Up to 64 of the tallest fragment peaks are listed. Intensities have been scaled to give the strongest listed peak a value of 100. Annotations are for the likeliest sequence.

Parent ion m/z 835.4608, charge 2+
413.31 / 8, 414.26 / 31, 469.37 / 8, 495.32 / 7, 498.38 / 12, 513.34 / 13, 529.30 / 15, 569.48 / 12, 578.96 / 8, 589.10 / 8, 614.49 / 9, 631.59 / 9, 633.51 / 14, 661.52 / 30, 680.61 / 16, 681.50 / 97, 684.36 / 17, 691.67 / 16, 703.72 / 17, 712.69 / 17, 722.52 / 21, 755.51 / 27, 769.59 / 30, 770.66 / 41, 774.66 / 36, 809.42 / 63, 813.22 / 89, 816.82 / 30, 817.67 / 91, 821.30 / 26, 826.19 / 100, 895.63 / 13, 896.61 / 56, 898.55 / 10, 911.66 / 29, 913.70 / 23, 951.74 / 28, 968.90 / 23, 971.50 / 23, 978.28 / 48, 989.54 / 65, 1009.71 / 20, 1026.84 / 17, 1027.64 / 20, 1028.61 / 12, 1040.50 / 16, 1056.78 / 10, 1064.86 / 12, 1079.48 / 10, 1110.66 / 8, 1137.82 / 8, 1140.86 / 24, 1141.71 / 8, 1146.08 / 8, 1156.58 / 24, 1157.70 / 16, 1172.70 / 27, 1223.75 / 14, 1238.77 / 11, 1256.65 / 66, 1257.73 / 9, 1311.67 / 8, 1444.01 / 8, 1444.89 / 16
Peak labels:
m/z 414.26: y3
m/z 513.34: y4
m/z 681.50: y6
m/z 809.42: y7
m/z 896.61: y8
m/z 1009.71: y9
m/z 1172.70: y10
m/z 498.38: b5
m/z 661.52: b6
m/z 774.66: b7
m/z 989.54: b9
m/z 1256.65: b12
m/z 495.32: y4-H2O
m/z 971.50: b9-H2O
m/z 1238.77: b12-H2O
m/z 633.51: a6
m/z 826.19: precursor-H2O++
m/z 1257.73: b12 iso1
Rank 1: AAEILYISQPAVTQR(+10.01)
Confidence: confident
Formula: C68[13C]6H122N16[15N]4O23
Calculated mass: 1668.9074 Da
Precursor error: -0.2 ppm
Intensity explained: 42%
Backbone bonds with an ion: 7 of 14
Protein: Uncharacterized protein (NWMN_0641, A0A0H3KEX5)
Protein's organism: Staphylococcus aureus
Order not fixed by the main ion series: A1-L5, P10-A11, T13-R15

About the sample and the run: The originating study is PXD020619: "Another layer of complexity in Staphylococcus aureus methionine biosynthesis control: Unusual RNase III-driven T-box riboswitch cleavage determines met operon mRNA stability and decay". The sample comes from Staphylococcus aureus subsp. aureus str. Newman. Sample conditions: strain: Newman; material: cells; medium: chemically defined medium without methionine; treatment: methionine addition after methionine deprivation; dose: 10 mM methionine. Proteins were subjected to digestion with trypsin. The fragment scans are low resolution (about ±0.5 m/z).